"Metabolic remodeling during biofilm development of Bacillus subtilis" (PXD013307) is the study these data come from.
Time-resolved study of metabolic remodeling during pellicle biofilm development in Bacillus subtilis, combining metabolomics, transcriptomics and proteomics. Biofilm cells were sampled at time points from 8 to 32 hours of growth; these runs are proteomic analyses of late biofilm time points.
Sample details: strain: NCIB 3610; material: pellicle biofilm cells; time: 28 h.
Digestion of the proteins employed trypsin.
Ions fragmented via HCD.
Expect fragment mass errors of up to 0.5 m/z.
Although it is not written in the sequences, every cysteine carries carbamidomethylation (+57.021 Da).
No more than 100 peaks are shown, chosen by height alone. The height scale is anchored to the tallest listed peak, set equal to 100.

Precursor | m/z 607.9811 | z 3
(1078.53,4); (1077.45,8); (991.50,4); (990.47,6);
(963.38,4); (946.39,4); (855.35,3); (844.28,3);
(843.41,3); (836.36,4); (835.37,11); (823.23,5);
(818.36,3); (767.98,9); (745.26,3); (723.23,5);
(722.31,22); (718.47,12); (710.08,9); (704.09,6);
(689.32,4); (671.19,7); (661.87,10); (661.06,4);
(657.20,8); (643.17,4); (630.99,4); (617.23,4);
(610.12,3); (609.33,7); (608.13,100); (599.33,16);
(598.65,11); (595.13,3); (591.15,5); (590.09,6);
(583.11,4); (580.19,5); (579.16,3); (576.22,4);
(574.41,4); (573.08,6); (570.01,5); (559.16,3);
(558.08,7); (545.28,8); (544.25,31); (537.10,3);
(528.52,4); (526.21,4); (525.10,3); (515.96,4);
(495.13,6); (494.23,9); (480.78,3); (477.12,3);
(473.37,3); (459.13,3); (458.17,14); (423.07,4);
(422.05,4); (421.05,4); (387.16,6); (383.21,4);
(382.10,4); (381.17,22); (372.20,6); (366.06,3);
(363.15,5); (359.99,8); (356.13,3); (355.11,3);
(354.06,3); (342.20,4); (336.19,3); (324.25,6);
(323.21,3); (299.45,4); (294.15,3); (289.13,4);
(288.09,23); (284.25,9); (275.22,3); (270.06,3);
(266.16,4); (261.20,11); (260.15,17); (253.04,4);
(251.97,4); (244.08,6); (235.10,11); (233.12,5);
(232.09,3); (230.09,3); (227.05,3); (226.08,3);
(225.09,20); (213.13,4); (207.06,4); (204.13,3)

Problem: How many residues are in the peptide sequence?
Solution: It contains 17 residues.

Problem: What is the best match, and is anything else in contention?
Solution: TWVISANGAVIHDPEGR 99%

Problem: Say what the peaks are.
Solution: 232.09 -> y2+; 260.15 -> a2+; 270.06 -> b2-H2O+; 288.09 -> b2+; 387.16 -> b3+; 458.17 -> y4+; 459.13 -> y4+ isotope; 573.08 -> y5+; 661.87 -> y13++; 710.08 -> y6+ or y14-NH3++; 718.47 -> y14++; 722.31 -> b14-H2O++; 767.98 -> y15++; 823.23 -> y7+

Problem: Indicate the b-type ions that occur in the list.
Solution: b2 and b3.

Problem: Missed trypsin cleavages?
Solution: No, none.